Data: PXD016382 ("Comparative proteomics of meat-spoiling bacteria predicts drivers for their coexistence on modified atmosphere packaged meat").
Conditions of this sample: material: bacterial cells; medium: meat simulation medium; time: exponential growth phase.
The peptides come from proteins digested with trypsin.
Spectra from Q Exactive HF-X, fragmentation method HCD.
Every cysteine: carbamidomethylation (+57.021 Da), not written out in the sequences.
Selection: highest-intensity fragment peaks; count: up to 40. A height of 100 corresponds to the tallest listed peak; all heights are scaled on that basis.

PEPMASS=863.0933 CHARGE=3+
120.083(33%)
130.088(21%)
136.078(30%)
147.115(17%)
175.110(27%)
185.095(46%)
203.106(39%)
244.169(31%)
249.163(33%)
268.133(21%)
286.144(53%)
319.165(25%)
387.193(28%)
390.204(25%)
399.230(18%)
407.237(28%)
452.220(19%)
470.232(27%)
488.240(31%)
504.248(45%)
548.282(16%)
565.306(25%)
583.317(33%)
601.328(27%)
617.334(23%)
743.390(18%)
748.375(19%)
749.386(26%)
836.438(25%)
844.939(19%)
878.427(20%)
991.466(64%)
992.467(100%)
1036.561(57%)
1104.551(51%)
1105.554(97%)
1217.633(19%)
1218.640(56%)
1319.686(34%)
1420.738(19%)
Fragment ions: 147.115 -> y1 +K | 130.088 -> y1-NH3 | 743.390 -> y7-CH4SO | 452.220 -> y8-NH3++ | 991.466 -> b18-NH3++ | 249.163 -> a2 | 120.083 -> imm F | 136.078 -> imm Y
Peptide matches:
* IYGTAFFSQTDLDAHLAM[Oxidation]LEEAK - 0.60
Measured neutral mass: 2586.258 Da